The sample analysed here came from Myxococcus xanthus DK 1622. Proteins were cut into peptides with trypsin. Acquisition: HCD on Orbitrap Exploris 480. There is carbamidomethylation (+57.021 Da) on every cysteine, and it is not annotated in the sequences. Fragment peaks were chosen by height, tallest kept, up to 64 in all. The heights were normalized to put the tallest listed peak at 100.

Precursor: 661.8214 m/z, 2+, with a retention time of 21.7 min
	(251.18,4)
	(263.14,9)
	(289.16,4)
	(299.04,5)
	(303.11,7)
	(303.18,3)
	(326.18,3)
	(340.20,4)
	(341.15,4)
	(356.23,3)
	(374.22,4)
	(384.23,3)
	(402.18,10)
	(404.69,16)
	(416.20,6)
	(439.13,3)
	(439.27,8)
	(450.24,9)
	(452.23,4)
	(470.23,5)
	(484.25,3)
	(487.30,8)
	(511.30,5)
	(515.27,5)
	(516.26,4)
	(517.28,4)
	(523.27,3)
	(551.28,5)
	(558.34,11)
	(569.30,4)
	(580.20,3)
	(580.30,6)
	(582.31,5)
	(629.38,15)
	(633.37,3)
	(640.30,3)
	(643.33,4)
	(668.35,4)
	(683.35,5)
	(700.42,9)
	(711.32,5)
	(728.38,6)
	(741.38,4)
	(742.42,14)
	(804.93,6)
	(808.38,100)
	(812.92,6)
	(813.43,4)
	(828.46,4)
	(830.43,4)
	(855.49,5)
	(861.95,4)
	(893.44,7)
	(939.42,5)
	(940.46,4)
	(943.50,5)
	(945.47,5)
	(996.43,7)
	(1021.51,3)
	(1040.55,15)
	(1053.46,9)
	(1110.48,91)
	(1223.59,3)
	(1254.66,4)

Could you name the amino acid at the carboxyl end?
It is arginine (R).

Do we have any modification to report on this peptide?
None to report.

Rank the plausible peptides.
VIGGGMPMGAYGGR
Posterior probability: 99%
Other candidates: none in contention

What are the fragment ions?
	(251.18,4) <?>
	(263.14,9) <?>
	(289.16,4) <y(3)>
	(299.04,5) <?>
	(303.11,7) <internal-GGGM>
	(303.18,3) <?>
	(326.18,3) <?>
	(340.20,4) <?>
	(341.15,4) <?>
	(356.23,3) <a(5)>
	(374.22,4) <?>
	(384.23,3) <b(5)>
	(402.18,10) <?>
	(404.69,16) <y(8)^2+>
	(416.20,6) <?>
	(439.13,3) <?>
	(439.27,8) <?>
	(450.24,9) <?>
	(452.23,4) <y(4)>
	(470.23,5) <?>
	(484.25,3) <?>
	(487.30,8) <?>
	(511.30,5) <?>
	(515.27,5) <b(6)>
	(516.26,4) <?>
	(517.28,4) <?>
	(523.27,3) <y(5)>
	(551.28,5) <?>
	(558.34,11) <?>
	(569.30,4) <?>
	(580.20,3) <?>
	(580.30,6) <?>
	(582.31,5) <?>
	(629.38,15) <?>
	(633.37,3) <?>
	(640.30,3) <?>
	(643.33,4) <?>
	(668.35,4) <?>
	(683.35,5) <?>
	(700.42,9) <?>
	(711.32,5) <y(7)>
	(728.38,6) <?>
	(741.38,4) <?>
	(742.42,14) <?>
	(804.93,6) <?>
	(808.38,100) <y(8)>
	(812.92,6) <?>
	(813.43,4) <?>
	(828.46,4) <?>
	(830.43,4) <?>
	(855.49,5) <?>
	(861.95,4) <?>
	(893.44,7) <?>
	(939.42,5) <y(9)>
	(940.46,4) <?>
	(943.50,5) <?>
	(945.47,5) <?>
	(996.43,7) <y(10)>
	(1021.51,3) <?>
	(1040.55,15) <?>
	(1053.46,9) <y(11)>
	(1110.48,91) <y(12)>
	(1223.59,3) <y(13)>
	(1254.66,4) <?>

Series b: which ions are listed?
b5 and b6.